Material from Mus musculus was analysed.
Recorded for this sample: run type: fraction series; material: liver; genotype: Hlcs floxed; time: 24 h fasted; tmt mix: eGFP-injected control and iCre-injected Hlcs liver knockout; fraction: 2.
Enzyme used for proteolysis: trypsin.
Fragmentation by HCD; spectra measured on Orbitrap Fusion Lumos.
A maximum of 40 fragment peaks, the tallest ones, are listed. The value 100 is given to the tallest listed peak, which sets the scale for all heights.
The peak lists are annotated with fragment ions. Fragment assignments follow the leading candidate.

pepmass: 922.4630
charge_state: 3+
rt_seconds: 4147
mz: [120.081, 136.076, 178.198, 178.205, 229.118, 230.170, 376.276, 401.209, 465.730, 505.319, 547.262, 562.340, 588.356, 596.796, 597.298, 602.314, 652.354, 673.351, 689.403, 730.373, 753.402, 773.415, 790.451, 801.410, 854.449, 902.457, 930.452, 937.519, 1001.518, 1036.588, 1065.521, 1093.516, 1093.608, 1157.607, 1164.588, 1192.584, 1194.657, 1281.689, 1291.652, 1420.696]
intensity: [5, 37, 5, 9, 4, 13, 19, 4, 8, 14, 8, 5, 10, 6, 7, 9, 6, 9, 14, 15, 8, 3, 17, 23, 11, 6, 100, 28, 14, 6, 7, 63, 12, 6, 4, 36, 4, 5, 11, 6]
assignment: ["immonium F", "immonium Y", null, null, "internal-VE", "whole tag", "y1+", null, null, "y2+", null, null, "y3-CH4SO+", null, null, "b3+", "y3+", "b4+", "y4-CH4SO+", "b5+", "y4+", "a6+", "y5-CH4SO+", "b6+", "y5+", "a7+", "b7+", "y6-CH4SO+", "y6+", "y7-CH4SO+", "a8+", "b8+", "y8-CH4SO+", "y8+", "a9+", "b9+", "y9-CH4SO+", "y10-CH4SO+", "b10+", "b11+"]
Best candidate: (tmt)-WGEAGAEYVVESTGVFTTM(ox)EK(tmt) (confidence 99%)
Elemental formula: C118[13C]8H191N25[15N]2O40S
Bond coverage: 16 of 20
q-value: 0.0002